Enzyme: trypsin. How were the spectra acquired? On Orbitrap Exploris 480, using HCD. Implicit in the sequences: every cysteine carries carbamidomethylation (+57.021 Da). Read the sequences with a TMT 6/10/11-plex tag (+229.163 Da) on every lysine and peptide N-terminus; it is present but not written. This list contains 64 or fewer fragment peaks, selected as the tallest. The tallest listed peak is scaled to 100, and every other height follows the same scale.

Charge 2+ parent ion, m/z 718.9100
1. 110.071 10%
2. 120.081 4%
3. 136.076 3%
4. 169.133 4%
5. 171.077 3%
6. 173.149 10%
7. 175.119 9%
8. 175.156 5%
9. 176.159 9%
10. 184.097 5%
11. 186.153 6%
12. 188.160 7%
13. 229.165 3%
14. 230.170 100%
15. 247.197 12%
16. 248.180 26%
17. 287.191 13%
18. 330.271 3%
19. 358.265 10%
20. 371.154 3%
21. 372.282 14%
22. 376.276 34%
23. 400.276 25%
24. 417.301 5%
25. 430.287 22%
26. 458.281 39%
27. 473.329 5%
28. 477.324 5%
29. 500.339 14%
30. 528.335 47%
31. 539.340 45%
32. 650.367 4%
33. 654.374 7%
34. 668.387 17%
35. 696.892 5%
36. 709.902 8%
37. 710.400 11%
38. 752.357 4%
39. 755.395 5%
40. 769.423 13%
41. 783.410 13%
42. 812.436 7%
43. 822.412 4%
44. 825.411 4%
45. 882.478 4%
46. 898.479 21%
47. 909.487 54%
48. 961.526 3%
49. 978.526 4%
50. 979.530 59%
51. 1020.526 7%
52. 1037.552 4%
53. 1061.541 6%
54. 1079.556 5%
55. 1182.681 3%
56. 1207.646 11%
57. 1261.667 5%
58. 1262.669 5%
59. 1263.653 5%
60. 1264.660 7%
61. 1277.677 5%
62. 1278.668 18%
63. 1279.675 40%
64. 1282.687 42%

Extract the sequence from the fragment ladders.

The 2+ precursor at m/z 718.9100 corresponds to a neutral mass of 1435.805 Da.

The y ladder begins at 19.018 (water plus a proton) and is read from the C-terminus:
y1 376.276: +357.258 = K(+229.16)
y2 539.340: +163.064 = Y
y3 654.374: +115.034 = D
y5 812.436: +158.062 = maybe A + S, or G + T; order not shown
y6 909.487: +97.051 = P
y7 1037.552: +128.065 = Q
From the final y ion to the full peptide (MH+): 399.26 = maybe A + V, or G + L/I, after taking off the terminal +229.16; order not shown

b series, read from the N-terminus, starting from a proton (1.007):
b1 287.191: +286.184 = G with the terminal +229.16
b2 400.276: +113.085 = L/I
b3 528.335: +128.059 = Q
b(n) 898.479: +370.144 = a gap of unknown composition
b(n) 1061.541: +163.062 = Y
Subtracting water and the last b ion from MH+: 357.26 = K(+229.16)

Partial sequence: GLQP{158.062}DYK. Leu and Ile weigh the same, so both are written L.

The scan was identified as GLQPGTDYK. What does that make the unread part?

GT accounts for the 158.062 gap (calc. 158.069).
Calculated mass 1435.808 Da; observed 1435.805 Da.

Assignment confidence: confident
Peak labels: 136.076 = Y immonium | 230.170 = cleaved tag | 287.191 = b1 | 358.265 = y1-H2O | 371.154 = int. PGTD | 372.282 = a2 | 376.276 = y1 | 400.276 = b2 | 500.339 = a3 | 528.335 = b3 | 539.340 = y2 | 654.374 = y3 | 709.902 = p-H2O 2+ | 710.400 = p-NH3 2+ | 812.436 = y5 | 898.479 = b7 | 909.487 = y6 | 1020.526 = y7-NH3 | 1037.552 = y7 | 1061.541 = b8